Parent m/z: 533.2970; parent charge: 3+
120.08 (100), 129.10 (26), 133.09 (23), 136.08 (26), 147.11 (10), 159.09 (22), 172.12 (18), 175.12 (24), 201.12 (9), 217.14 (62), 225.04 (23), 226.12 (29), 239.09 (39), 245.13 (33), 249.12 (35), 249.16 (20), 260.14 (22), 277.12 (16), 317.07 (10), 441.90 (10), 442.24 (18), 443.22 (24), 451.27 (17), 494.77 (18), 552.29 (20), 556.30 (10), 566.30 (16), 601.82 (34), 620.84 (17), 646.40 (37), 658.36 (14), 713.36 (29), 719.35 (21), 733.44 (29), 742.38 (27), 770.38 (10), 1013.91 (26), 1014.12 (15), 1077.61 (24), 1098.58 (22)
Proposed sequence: MLIYGSSLSPFVRK, probability 0.90
Modified residues: none
Formula: C74H120N18O19S
Calculated mass: 1596.8698 Da
Explained intensity: 37%
Cleavages seen: 6 of 13
Order taken from the database: M1-L2, G5-L8, P10-R13
Matched peaks:
* 147.11 = y1
* 646.40 = y5
* 733.44 = y6
* 1077.61 = y10
* 620.84 = y11^2
* 245.13 = b2
* 129.10 = y1-18
* 217.14 = a2
* 120.08 = Imm-F
* 136.08 = Imm-Y

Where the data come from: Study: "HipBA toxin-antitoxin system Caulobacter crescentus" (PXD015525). Taxonomy: Caulobacter vibrioides NA1000. Sample details: strain: NA1000; material: cells; genotype: wild type; time: exponential phase; medium: PYE; extract: SCX fraction, IMAC phosphopeptide enrichment. Proteins were subjected to digestion with trypsin. Setup: Q Exactive, HCD.